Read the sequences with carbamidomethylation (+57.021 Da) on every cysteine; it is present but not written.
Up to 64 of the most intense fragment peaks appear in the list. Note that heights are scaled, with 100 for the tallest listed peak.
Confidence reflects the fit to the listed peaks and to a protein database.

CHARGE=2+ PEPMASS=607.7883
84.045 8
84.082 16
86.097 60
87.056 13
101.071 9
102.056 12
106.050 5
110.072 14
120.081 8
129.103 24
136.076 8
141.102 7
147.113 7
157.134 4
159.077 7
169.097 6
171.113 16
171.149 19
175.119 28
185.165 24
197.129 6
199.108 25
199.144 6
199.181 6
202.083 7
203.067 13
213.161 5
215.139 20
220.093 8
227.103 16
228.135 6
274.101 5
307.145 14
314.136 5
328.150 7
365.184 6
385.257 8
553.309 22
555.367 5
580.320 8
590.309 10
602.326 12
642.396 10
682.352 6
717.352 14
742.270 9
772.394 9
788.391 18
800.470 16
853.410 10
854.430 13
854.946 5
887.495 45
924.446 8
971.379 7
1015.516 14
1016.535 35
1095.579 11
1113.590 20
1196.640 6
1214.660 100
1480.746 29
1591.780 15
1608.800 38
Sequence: KVYEAFDAANS
Certainty: 0.90
Not ruled out: none close
Mods: none
Theoretical neutral mass: 1213.5615 Da
Precursor error: +0.4 ppm
From protein: Nucleoid-associated protein Lsr2 (lsr3, A0ABY3Z489)
Measured neutral mass: 1213.562 Da
Peak assignments: 84.045 [E-H2O immonium] | 84.082 [K-NH3 immonium] | 87.056 [N immonium] | 102.056 [E immonium] | 106.050 [y1] | 120.081 [F immonium] | 136.076 [Y immonium] | 202.083 [y2-H2O] | 203.067 [y2-NH3] | 220.093 [y2] | 274.101 [y3-NH3] | 853.410 [b7] | 924.446 [b8]

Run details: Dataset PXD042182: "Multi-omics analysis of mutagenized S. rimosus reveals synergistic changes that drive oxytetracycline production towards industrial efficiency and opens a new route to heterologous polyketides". Material from Streptomyces rimosus subsp. rimosus was analysed. The sample: material: cells. Cleavage enzyme: trypsin. Analysis was carried out on Q Exactive HF. The software merged each recognised isotope cluster into one peak at charge 1.